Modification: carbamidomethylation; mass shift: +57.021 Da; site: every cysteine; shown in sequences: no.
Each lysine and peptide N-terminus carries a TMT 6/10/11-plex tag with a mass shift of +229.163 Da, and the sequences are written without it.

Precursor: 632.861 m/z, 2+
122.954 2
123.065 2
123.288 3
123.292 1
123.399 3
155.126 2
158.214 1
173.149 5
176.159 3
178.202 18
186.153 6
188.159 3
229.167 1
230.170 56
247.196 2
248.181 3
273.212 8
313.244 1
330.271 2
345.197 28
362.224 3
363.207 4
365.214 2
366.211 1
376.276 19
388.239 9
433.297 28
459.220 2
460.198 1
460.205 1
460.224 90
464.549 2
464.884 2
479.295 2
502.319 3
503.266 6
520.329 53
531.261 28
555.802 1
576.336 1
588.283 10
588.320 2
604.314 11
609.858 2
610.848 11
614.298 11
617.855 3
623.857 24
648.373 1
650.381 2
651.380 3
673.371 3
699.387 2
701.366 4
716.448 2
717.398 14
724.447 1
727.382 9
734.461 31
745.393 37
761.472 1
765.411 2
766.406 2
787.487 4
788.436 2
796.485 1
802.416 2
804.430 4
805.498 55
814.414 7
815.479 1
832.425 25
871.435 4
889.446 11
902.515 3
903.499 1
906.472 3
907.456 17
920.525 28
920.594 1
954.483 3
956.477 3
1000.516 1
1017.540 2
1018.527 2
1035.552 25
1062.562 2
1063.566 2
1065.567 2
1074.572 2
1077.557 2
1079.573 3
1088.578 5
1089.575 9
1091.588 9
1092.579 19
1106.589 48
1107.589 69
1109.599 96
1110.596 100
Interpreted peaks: 376.276: y1; 433.297: y2; 520.329: y3; 734.461: y5; 805.498: y6; 920.525: y7; 345.197: b1; 460.224: b2; 531.261: b3; 745.393: b5; 832.425: b6; 889.446: b7; 502.319: y3-18; 716.448: y5-18; 787.487: y6-18; 902.515: y7-18; 903.499: y7-17; 614.298: b4-18; 727.382: b5-18; 814.414: b6-18; 871.435: b7-18; 503.266: a3; 717.398: a5; 804.430: a6; 623.857: parent-18^2; 230.170: cleaved tag
Putative peptide: DDATLSGK, almost certain
Modified residues: only the fixed ones; Molecular formula: C48[13C]8H95N11[15N]2O19; Calculated monoisotopic mass: 1263.7076 Da; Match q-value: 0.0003; Protein match: 28 kDa heat- and acid-stable phosphoprotein (Pdap1, Q3UHX2); Organism: Mus musculus; Measured neutral mass: 1263.707 Da; Residues whose order the peaks leave open: T4-L5

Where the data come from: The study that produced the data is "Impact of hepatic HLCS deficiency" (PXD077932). Origin (species): Mus musculus. Experimental condition: run type: fraction series; material: liver; genotype: Hlcs floxed; time: 24 h fasted; tmt mix: eGFP-injected control and iCre-injected Hlcs liver knockout; fraction: 18. Protease used: trypsin. MS/MS on Orbitrap Fusion Lumos, fragmentation by HCD.